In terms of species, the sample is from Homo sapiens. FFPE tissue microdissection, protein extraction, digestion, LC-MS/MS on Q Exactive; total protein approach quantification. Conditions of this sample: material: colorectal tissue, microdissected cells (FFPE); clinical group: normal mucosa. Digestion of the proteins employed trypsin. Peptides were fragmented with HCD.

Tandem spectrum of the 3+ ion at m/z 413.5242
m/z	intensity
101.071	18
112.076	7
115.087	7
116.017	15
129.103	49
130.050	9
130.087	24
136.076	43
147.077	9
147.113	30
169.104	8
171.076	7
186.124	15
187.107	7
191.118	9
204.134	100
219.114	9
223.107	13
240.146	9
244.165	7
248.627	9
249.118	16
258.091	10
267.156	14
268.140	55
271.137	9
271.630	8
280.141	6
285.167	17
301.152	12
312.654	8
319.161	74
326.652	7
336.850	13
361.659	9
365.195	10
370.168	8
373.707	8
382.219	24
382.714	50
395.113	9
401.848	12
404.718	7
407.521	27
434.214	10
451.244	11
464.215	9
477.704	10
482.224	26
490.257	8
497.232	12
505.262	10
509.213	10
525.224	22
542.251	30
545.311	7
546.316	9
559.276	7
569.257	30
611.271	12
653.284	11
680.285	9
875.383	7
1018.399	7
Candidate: QRPC[+57.0215]QSYN[+0.9840]GK (confidence 99%)
Modified residues: carbamidomethylation on C4 and deamidation on N8; Intensity explained: 67%; Taxon: Homo sapiens; Residues whose order the peaks leave open: Q1-R2
Labelled peaks:
147.11 → y1
204.13 → y2
319.16 → y3
482.22 → y4
569.26 → y5
477.70 → y8++
285.17 → b2
382.22 → b3
542.25 → b4
271.63 → b4++
129.10 → y1-H2O
130.09 → y1-NH3
186.12 → y2-H2O
187.11 → y2-NH3
301.15 → y3-H2O
464.22 → y4-H2O
680.29 → y6-NH3
267.16 → b2-H2O
268.14 → b2-NH3
365.20 → b3-NH3
525.22 → b4-NH3
653.28 → b5-NH3
326.65 → b5-H2O++
370.17 → b6-H2O++
1018.40 → b8-NH3
509.21 → b8-H2O++
101.07 → a1
407.52 → precursor-H2O+++
258.09 → internal PC[+57.0215]
136.08 → Y immonium